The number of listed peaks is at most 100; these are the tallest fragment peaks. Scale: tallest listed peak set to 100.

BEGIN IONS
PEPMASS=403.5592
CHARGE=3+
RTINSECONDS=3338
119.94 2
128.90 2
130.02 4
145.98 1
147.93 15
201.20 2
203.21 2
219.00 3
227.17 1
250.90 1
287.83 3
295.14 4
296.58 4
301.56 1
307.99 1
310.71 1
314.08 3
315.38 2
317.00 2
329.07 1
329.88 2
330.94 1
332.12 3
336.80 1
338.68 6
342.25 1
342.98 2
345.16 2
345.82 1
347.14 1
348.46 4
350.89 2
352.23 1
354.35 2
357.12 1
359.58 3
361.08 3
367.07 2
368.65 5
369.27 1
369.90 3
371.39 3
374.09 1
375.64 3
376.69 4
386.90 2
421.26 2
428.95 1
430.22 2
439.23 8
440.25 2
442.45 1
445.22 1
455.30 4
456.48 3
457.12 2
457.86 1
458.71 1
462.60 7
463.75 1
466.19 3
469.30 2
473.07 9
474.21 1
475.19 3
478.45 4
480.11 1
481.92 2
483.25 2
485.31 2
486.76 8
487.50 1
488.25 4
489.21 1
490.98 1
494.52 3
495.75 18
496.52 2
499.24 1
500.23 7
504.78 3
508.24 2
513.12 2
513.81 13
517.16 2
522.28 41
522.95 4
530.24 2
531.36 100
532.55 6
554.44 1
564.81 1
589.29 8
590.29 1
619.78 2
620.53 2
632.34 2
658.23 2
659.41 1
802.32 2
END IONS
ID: KISGSFTRLAE
How sure: confident
Modified residues: none
Elemental formula: C53H89N15O17
Share of listed intensity explained: 56%
Protein match: HMG box-containing protein C28F2.11 (SPBC28F2.11, Q9USU7)
Taxon: Schizosaccharomyces pombe
Measured neutral mass: 1207.656 Da
Order taken from the database: K1-S5
Assignments:
  130.02 y1-H2O
  147.93 y1
  219.00 y2
  295.14 y5^2+
  314.08 y3-H2O
  332.12 y3
  361.08 b7^2+
  368.65 y6^2+
  439.23 b8^2+
  473.07 b5
  474.21 b5 M+1
  486.76 b9-H2O^2+
  488.25 y4
  489.21 y4 M+1
  495.75 b9^2+
  522.28 b10-H2O^2+
  531.36 b10^2+
  589.29 y5
  590.29 y5 M+1

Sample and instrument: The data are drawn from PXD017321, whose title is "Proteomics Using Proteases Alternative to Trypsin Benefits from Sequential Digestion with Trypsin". Source species: Schizosaccharomyces pombe OY26. Sample details: strain: oy26; material: whole cell lysate; extract: in-gel digest with GluC. Cleaved with Glu-C. Acquisition: CID on LTQ Orbitrap Elite. The fragment scans are low resolution (about ±0.5 m/z).